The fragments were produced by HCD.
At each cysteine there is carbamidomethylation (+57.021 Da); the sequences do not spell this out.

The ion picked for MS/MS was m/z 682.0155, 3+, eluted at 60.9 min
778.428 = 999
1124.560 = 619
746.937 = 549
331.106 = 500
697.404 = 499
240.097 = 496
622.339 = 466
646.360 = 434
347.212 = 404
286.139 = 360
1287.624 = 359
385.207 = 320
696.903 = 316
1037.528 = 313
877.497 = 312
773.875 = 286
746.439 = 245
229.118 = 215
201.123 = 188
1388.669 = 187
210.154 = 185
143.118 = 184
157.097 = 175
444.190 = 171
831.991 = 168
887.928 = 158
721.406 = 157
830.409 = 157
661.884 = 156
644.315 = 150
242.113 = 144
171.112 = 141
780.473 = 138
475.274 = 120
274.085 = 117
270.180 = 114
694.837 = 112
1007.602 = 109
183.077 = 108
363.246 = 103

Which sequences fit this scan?
VGIDLGTTYSCVGVFKN[Deamidated]GR (very high)

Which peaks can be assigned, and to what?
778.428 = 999 [y7]
1124.560 = 619 [y10]
746.937 = 549 [n/a]
331.106 = 500 [n/a]
697.404 = 499 [n/a]
240.097 = 496 [n/a]
622.339 = 466 [y5]
646.360 = 434 [n/a]
347.212 = 404 [n/a]
286.139 = 360 [internal GID]
1287.624 = 359 [y11]
385.207 = 320 [b4]
696.903 = 316 [n/a]
1037.528 = 313 [y9]
877.497 = 312 [y8]
773.875 = 286 [y14++]
746.439 = 245 [n/a]
229.118 = 215 [internal ID]
201.123 = 188 [internal ID-CO]
1388.669 = 187 [y12]
210.154 = 185 [n/a]
143.118 = 184 [internal GI-CO]
157.097 = 175 [b2]
444.190 = 171 [n/a]
831.991 = 168 [n/a]
887.928 = 158 [y16++]
721.406 = 157 [y6]
830.409 = 157 [y15++]
661.884 = 156 [n/a]
644.315 = 150 [y11++]
242.113 = 144 [n/a]
171.112 = 141 [internal GI]
780.473 = 138 [n/a]
475.274 = 120 [y4]
274.085 = 117 [n/a]
270.180 = 114 [b3]
694.837 = 112 [y12++]
1007.602 = 109 [n/a]
183.077 = 108 [n/a]
363.246 = 103 [n/a]

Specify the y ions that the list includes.
y4, y5, y6, y7, y8, y9, y10, y11, y12, y14, y15 and y16.

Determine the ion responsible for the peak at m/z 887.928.
The signal at m/z 887.928 corresponds to y16++, namely the last 16 residues (DLGTTYSCVGVFKNGR), charge 2+.

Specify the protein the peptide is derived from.
Endoplasmic reticulum chaperone BiP (HSPA5, P11021), residues 31 to 49.

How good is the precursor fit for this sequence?
The error is +7.4 ppm relative to the theoretical m/z of 682.0105.